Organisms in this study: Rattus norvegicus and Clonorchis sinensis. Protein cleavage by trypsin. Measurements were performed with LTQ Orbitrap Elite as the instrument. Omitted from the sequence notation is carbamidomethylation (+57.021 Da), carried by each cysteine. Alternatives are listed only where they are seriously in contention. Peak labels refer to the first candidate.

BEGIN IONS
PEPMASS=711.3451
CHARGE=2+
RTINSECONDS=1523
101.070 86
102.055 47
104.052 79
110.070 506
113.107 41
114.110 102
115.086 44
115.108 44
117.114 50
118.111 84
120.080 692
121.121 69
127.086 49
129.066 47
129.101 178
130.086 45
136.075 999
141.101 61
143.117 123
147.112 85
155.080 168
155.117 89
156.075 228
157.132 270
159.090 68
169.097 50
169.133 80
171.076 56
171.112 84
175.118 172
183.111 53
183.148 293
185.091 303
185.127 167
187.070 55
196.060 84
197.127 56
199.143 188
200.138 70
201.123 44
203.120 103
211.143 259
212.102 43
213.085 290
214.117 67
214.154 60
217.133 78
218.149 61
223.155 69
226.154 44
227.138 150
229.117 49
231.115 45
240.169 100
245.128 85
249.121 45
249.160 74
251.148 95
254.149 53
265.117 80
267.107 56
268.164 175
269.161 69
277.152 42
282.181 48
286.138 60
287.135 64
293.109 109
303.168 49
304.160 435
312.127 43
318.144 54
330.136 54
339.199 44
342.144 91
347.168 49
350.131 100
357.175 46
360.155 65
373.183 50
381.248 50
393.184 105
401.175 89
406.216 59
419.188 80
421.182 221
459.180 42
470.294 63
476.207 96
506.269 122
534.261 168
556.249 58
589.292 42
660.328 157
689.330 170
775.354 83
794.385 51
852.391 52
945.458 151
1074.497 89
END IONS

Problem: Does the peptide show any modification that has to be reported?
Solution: Negative.

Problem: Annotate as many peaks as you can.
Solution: 102.055 immonium E; 136.075 immonium Y; 157.132 a2; 185.127 b2; 286.138 internal GLD; 287.135 y2-NH3; 304.160 y2; 350.131 internal YEG; 357.175 internal GLDA; 401.175 y3-H2O; 419.188 y3; 459.180 y4-NH3; 476.207 y4; 589.292 y5; 660.328 y6; 775.354 y7; 945.458 y9; 1074.497 y10

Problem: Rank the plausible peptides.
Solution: ALYEGLDALGDRE
How sure: firm, 99%

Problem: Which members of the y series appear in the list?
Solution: y2, y3, y4, y5, y6, y7, y9 and y10.

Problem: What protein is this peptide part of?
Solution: Cystathionine gamma-lyase (CSKR_101598, A0A8T1M4K3, Clonorchis sinensis), residues 403 to 415.

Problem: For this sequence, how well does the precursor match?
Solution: The theoretical m/z is 711.3490, which gives an error of -5.5 ppm.

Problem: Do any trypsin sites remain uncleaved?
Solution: 1 missed: after R12.